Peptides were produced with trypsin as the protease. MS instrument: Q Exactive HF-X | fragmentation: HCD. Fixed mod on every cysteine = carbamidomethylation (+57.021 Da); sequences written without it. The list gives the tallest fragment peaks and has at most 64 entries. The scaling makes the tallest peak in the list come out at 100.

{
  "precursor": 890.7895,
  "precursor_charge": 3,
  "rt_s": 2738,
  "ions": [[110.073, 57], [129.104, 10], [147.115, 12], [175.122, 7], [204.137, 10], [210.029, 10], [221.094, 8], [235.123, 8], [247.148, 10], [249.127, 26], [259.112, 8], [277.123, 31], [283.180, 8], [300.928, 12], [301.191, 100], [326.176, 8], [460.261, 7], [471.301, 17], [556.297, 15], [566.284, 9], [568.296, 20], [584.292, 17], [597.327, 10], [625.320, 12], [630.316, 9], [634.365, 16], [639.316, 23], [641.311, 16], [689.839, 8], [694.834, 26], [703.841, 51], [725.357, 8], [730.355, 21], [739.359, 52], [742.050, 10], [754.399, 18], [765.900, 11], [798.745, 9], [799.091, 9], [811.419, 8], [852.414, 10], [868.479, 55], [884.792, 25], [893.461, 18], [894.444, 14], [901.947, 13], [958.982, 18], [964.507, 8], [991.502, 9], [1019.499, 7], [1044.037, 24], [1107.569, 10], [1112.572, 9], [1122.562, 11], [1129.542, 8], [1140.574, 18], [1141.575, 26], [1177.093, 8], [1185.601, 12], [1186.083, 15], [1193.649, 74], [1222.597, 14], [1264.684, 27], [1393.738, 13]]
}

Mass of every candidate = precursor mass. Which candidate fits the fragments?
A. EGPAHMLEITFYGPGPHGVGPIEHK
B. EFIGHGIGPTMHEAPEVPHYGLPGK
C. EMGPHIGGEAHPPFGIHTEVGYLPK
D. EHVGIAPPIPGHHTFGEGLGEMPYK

Option: B; peptide: EFIGHGIGPTMHEAPEVPHYGLPGK. Totals of matched b and y ions: 2 for A, 23 for B, 2 for C and 2 for D.

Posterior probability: 99%
Explained peaks: imm(H) = 110.07; y1-H2O = 129.10; y1 = 147.12; y2 = 204.14; internal-YG = 221.09; internal-PH = 235.12; a2 = 249.13; b2-H2O = 259.11; b2 = 277.12; y3-H2O = 283.18; y3 = 301.19; internal-PEV = 326.18; y5 = 471.30; a5 = 556.30; b5-H2O = 566.28; internal-PHYGL = 568.30; b5 = 584.29; y11++ = 597.33; b12-H2O++ = 630.32; y6 = 634.37; b12++ = 639.32; b6 = 641.31; b13-H2O++ = 694.83; b13++ = 703.84; b14-H2O++ = 730.36; b14++ = 739.36; b7 = 754.40; y14++ = 765.90; b8 = 811.42; b16++ = 852.41; y8 = 868.48; prec-H2O+++ = 884.79; b17++ = 901.95; y18++ = 958.98; b10-H2O = 991.50; y20++ = 1044.04; y21++ = 1112.57; b11-H2O = 1122.56; b11 = 1140.57; b22++ = 1185.60; y11 = 1193.65; y12 = 1264.68; y13 = 1393.74